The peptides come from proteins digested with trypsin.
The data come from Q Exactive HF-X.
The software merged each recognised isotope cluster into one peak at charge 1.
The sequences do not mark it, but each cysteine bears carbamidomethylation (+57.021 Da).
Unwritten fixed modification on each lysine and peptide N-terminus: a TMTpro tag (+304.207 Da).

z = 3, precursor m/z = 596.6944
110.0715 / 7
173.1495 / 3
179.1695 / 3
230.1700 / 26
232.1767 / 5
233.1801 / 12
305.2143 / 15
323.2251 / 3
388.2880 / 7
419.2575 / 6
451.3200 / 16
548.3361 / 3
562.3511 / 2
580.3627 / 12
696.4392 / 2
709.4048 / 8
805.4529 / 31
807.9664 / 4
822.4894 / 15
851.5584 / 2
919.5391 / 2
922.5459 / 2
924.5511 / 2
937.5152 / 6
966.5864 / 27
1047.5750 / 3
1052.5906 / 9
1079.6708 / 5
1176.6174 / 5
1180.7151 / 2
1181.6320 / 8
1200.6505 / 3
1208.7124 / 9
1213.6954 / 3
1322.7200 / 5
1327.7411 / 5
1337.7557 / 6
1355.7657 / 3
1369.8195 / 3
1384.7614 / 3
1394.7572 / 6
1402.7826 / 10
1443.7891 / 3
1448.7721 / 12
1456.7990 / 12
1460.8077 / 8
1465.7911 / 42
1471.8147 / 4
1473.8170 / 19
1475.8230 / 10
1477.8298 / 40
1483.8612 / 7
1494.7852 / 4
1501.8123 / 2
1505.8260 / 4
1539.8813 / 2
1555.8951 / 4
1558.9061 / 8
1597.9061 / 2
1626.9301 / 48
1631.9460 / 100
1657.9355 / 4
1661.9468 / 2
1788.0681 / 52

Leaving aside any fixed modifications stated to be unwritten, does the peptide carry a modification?
No reportable modification.

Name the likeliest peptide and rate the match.
NKDLEEK (secure, 99%)

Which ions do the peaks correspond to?
cleaved tag: 305.2143
b1: 419.2575
y1: 451.3200
y2-H2O: 562.3511
y2: 580.3627
y3: 709.4048
y4: 822.4894
b2: 851.5584
y5: 937.5152
b3: 966.5864
b4: 1079.6708
a5: 1180.7151
b5: 1208.7124
b6: 1337.7557
y6: 1369.8195
precursor: 1788.0681

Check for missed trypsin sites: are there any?
1, C-terminal to K2.

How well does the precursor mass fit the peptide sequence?
That is an error of +0.2 ppm, since the calculated m/z is 596.6943.

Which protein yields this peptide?
Golgin subfamily B member 1-like (LOC103068168, A0A9F5J1U6), residues 1605 to 1611; the same sequence is also encoded elsewhere (other genes: 1).